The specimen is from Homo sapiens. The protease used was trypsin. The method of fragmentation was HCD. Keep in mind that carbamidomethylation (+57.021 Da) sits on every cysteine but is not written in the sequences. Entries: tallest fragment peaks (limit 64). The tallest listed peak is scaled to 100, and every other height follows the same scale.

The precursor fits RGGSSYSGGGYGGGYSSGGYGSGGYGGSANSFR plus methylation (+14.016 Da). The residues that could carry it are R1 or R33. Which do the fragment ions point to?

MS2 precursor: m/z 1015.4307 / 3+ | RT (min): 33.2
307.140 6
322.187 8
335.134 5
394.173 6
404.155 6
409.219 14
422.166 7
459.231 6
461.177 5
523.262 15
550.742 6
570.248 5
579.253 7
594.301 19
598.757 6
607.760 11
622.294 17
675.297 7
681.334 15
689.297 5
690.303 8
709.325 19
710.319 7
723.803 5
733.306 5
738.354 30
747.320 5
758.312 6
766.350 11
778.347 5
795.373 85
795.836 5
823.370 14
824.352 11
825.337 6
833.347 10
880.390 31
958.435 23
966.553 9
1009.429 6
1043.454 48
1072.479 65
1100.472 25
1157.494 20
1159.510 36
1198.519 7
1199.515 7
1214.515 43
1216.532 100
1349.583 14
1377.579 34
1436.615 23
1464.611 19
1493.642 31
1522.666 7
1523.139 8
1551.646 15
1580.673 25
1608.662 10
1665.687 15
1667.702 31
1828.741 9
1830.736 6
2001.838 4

y(8) at 795.373, y(11) at 1072.479 and y(13) at 1216.532 can be explained by R1 but not by R33. Assigned site R1: R(me)GGSSYSGGGYGGGYSSGGYGSGGYGGSANSFR.

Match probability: 99%
Matched peaks: [(322.187, "y(2)"), (335.134, "internal GGGY"), (409.219, "y(3)"), (459.231, "b(5)"), (523.262, "y(4)"), (550.742, "b(12)^2+"), (570.248, "b(13)-H2O^2+"), (579.253, "b(13)^2+"), (594.301, "y(5)"), (598.757, "b(14)-H2O^2+"), (607.760, "b(14)^2+"), (622.294, "b(6)"), (681.334, "y(6)"), (689.297, "b(15)^2+"), (690.303, "y(14)^2+"), (709.325, "b(7)"), (723.803, "b(16)-H2O^2+"), (738.354, "y(7)"), (747.320, "y(16)^2+"), (766.350, "b(8)"), (778.347, "y(8)-NH3"), (795.373, "y(8)"), (795.836, "b(18)-H2O^2+"), (823.370, "b(9)"), (833.347, "b(19)^2+"), (880.390, "b(10)"), (958.435, "y(9)"), (1009.429, "p-H2O^3+"), (1043.454, "b(11)"), (1072.479, "y(11)"), (1100.472, "b(12)"), (1157.494, "b(13)"), (1159.510, "y(12)"), (1198.519, "y(13)-H2O"), (1199.515, "y(13)-NH3"), (1214.515, "b(14)"), (1216.532, "y(13)"), (1349.583, "a(15)"), (1377.579, "b(15)"), (1436.615, "y(15)"), (1464.611, "b(16)"), (1493.642, "y(16)"), (1551.646, "b(17)"), (1580.673, "y(17)"), (1608.662, "b(18)"), (1665.687, "b(19)"), (1667.702, "y(18)"), (1828.741, "b(20)"), (2001.838, "y(22)")]